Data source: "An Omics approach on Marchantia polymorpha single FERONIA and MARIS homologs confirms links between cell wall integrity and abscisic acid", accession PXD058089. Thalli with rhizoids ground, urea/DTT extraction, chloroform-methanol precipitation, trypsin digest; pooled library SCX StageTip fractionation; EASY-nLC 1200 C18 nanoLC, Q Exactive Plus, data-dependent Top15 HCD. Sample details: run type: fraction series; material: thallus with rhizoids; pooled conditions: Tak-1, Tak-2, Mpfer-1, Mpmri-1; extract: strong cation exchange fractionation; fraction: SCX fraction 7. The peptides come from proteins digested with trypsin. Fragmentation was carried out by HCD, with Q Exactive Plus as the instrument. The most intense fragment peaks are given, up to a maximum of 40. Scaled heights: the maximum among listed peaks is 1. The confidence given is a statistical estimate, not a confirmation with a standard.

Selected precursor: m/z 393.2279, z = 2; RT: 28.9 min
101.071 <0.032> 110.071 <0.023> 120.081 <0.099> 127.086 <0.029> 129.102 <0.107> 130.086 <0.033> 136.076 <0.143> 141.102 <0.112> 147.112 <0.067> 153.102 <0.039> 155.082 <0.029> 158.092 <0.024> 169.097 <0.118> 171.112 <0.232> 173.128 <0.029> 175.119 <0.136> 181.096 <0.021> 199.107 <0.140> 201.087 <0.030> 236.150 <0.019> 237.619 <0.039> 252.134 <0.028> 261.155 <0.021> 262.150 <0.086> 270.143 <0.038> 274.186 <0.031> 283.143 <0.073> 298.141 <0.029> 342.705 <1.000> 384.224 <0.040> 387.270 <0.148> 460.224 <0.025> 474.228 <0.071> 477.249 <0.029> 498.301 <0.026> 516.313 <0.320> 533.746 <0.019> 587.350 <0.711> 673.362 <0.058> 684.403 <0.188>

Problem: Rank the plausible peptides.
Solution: TPAELVR
Probability: 0.99
Alternative assignments: -

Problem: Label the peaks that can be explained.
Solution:
342.705 → y6^2
587.350 → y5
516.313 → y4
171.112 → a2
684.403 → y6
387.270 → y3
199.107 → b2
175.119 → y1
169.097 → PA internal
141.102 → PA-CO internal
384.224 → precursor-H2O^2
270.143 → b3
274.186 → y2
201.087 → AE internal
298.141 → PAE internal
252.134 → b3-H2O
498.301 → y4-H2O
158.092 → y1-NH3
181.096 → b2-H2O

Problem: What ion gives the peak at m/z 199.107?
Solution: Assignment for m/z 199.107: b2, i.e. the first 2 residues (TP), charge 1+.

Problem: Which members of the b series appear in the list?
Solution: b2 and b3.

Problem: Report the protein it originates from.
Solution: MO25-like protein (AXG93_3891s1200, A0A176WLG7), residues 190 to 196; number of other genes with the same peptide: 1.

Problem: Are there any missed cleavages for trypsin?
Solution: No, none.